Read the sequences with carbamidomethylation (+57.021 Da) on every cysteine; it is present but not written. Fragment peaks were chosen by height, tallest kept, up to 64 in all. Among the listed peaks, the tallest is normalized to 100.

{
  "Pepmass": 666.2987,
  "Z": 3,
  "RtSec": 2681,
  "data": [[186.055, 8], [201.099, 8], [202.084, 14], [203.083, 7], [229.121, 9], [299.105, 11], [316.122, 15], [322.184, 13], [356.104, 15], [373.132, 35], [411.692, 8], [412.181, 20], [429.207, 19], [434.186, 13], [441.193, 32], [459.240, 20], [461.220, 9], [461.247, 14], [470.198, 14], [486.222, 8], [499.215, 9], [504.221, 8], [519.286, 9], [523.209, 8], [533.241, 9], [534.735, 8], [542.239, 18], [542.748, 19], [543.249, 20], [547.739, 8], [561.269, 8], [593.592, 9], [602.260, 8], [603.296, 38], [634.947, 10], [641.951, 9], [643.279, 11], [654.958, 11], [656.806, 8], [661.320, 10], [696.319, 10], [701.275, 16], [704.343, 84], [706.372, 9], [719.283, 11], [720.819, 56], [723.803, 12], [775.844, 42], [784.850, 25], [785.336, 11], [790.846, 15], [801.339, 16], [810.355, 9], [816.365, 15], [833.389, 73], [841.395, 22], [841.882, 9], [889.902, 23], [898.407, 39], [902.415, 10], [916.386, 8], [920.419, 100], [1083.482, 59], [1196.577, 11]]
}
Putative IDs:
1. SNNLQEDIYSETSGHFR (very strong)
Modifications: none
Molecular formula: C84H125N25O32
Monoisotopic mass: 1995.8922 Da
Backbone bonds with an ion: 12 of 16
From protein: Annexin A10 (ANXA10, Q9UJ72)
Taxon: Homo sapiens
Measured neutral mass: 1995.874 Da
Termini: one end was not made by the enzyme
Stretches of unproven order: S1-N2, E6-D7, S13-G14, F16-R17
Fragment matches:
- y2, 322.18
- y3, 459.24
- y5, 603.30
- y6, 704.34
- y7, 833.39
- y8, 920.42
- y9, 1083.48
- y9++, 542.24
- y10, 1196.58
- y12++, 720.82
- y13++, 784.85
- y14++, 841.40
- y15++, 898.41
- b2, 202.08
- b3, 316.12
- b4, 429.21
- b7, 801.34
- y7-NH3, 816.37
- y8-H2O, 902.42
- y9-H2O++, 533.24
- y13-H2O++, 775.84
- y15-NH3++, 889.90
- b3-NH3, 299.11
- b4-NH3, 412.18
- internal QED, 373.13

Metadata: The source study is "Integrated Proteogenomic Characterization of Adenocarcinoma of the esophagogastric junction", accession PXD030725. Organism: Homo sapiens. The sample: material: esophagogastric junction tissue. Protease: trypsin. Tandem mass spectra were obtained on autoflex.